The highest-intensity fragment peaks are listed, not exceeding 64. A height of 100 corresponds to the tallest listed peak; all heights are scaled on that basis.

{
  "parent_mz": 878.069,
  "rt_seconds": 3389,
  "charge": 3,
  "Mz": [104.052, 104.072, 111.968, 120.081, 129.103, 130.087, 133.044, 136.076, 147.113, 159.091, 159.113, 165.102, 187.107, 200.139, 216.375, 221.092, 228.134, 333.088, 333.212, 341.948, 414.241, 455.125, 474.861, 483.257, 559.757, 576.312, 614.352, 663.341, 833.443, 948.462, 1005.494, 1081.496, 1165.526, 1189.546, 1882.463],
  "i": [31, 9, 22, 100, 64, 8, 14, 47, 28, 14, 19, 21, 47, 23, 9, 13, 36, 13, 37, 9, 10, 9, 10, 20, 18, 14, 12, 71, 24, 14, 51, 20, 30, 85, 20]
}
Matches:
1. KDGSILM(+15.99)ENNAMFC(+57.02)GDGISGWSVK [90%]
Modified residues: oxidation on M7 and carbamidomethylation on C14; Formula: C111H174N30O38S3; Calculated mass: 2631.1767 Da; Neutral mass: 2631.185 Da; Residues whose order the peaks leave open: K1-L6, M7-N10, M12-F13, G15-D16, G17-I18, G20-W21, S22-V23
Fragment matches: [(104.05, "imm(M)"), (120.08, "imm(F)"), (129.10, "y1-H2O"), (130.09, "y1-NH3"), (133.04, "imm(C(cam))"), (147.11, "y1"), (159.09, "imm(W)"), (159.11, "int. SV-CO"), (187.11, "int. SV"), (333.09, "int. C(+57.02)GD"), (333.21, "y3"), (483.26, "b5-H2O"), (559.76, "b10++"), (576.31, "y5"), (614.35, "b6"), (663.34, "y6"), (833.44, "y8"), (1005.49, "y10"), (1165.53, "y11"), (1189.55, "b11")]

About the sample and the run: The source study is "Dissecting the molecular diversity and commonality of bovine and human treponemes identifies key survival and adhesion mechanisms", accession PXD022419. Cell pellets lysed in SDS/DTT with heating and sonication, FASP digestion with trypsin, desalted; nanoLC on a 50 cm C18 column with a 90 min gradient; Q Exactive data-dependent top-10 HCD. Sample details: organism: Treponema pedis; material: cell pellet. Enzyme: trypsin. The mass spectrometer was Q Exactive.